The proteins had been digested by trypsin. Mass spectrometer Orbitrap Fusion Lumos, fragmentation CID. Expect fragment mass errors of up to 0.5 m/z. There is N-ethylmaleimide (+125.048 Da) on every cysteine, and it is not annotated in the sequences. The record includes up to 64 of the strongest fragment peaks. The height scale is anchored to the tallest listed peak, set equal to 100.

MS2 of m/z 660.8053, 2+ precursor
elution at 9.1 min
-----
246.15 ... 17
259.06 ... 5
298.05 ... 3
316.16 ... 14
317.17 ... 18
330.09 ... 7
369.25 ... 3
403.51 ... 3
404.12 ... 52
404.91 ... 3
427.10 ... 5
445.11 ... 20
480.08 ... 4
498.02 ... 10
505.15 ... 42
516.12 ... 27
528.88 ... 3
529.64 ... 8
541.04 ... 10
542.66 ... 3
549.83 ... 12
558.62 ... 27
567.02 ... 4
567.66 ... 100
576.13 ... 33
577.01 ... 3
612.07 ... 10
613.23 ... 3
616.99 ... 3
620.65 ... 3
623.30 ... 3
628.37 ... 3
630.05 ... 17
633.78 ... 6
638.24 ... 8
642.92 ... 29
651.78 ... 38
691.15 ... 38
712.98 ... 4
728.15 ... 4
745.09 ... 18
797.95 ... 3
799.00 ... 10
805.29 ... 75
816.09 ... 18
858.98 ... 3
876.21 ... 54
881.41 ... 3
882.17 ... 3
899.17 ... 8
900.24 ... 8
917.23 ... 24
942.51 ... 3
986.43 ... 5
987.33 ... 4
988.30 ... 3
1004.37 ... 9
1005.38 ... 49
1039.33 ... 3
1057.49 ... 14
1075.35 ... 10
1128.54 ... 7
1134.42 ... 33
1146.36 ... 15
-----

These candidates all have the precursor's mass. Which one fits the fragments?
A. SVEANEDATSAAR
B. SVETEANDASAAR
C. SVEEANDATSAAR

Candidate C: SVEEANDATSAAR. Count the b and y ions that match: 18 for A, 12 for B and 23 for C.

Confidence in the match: 0.99
Fragment ions:
* 246.15 = y2
* 298.05 = b3-18
* 316.16 = b3
* 317.17 = y3
* 404.12 = y4
* 427.10 = b4-18
* 445.11 = b4
* 498.02 = b5-18
* 505.15 = y5
* 516.12 = b5
* 567.66 = y11^2
* 576.13 = y6
* 577.01 = y6 M+1
* 612.07 = b6-18
* 630.05 = b6
* 651.78 = parent-18^2
* 691.15 = y7
* 728.15 = b7-17
* 745.09 = b7
* 805.29 = y8
* 816.09 = b8
* 876.21 = y9
* 899.17 = b9-18
* 917.23 = b9
* 986.43 = b10-18
* 1004.37 = b10
* 1005.38 = y10
* 1075.35 = b11
* 1128.54 = b12-18
* 1134.42 = y11
* 1146.36 = b12